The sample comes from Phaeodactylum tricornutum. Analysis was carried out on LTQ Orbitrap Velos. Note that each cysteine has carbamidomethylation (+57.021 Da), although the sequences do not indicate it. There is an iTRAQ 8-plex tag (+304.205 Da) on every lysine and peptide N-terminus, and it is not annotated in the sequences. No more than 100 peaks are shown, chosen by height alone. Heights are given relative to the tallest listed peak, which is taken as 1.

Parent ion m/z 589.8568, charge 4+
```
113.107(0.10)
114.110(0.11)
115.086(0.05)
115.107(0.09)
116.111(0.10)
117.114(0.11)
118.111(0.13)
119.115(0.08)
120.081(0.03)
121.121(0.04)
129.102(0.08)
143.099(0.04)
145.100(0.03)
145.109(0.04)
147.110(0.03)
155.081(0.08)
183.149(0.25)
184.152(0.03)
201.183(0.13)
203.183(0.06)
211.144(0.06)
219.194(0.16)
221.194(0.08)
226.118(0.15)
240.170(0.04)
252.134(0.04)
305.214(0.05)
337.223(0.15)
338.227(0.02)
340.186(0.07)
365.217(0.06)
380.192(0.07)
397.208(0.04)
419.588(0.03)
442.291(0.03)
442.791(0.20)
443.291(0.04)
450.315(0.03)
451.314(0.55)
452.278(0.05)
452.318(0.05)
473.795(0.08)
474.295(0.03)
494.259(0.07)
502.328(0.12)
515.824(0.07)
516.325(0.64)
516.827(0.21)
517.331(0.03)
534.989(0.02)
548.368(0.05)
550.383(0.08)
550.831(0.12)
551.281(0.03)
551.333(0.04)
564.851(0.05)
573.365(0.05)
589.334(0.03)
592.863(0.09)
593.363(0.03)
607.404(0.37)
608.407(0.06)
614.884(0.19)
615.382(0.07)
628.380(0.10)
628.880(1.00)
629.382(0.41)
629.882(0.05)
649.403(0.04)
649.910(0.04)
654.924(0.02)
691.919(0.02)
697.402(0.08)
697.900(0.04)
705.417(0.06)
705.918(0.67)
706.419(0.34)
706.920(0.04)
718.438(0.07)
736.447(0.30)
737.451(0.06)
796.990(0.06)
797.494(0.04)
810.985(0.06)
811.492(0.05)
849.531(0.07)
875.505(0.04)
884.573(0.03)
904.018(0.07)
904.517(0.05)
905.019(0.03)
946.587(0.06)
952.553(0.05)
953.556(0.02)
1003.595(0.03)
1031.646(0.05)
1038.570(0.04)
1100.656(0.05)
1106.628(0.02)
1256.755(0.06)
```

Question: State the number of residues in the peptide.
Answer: Length: 13 residues.

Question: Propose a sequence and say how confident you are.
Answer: FKFPQPGPIEGVK
Conf.: 0.99

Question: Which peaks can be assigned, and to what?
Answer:
y(1) 451.314
y(2) 550.383
y(3) 607.404
y(4) 736.447
y(5) 849.531
y(6) 946.587
y(6)++ 473.795
y(7) 1003.595
y(8) 1100.656
y(8)++ 550.831
b(1) 452.278
b(2) 884.573
b(2)++ 442.791
b(3) 1031.646
b(3)++ 516.325
b(4)++ 564.851
b(5) 1256.755
b(5)++ 628.880
b(7)++ 705.918
b(9)++ 810.985
b(10)++ 875.505
b(11)++ 904.018
y(4)-H2O 718.438
b(7)-NH3++ 697.402
PG internal 155.081
PI-CO internal 183.149
PI internal 211.144
PQ internal 226.118
PGP internal 252.134
PIE internal 340.186
PGPI internal 365.217
PQPG internal 380.192
GPIE internal 397.208
PGPIE internal 494.259
PGPIEG internal 551.281
intact tag 305.214
reporter ion 113.107
reporter ion 114.110
reporter ion 115.107
reporter ion 116.111
reporter ion 117.114
reporter ion 118.111
reporter ion 119.115
reporter ion 121.121
PI-CO internal isotope 184.152
b(2)++ isotope 443.291
y(1) isotope 452.318
y(6)++ isotope 474.295
b(3)++ isotope 516.827
b(3)++ 2nd isotope 517.331
y(8)++ isotope 551.333
y(3) isotope 608.407
b(5)++ isotope 629.382
b(5)++ 2nd isotope 629.882
b(7)-NH3++ isotope 697.900
b(7)++ isotope 706.419
b(7)++ 2nd isotope 706.920
y(4) isotope 737.451
b(9)++ isotope 811.492
b(11)++ isotope 904.517
b(11)++ 2nd isotope 905.019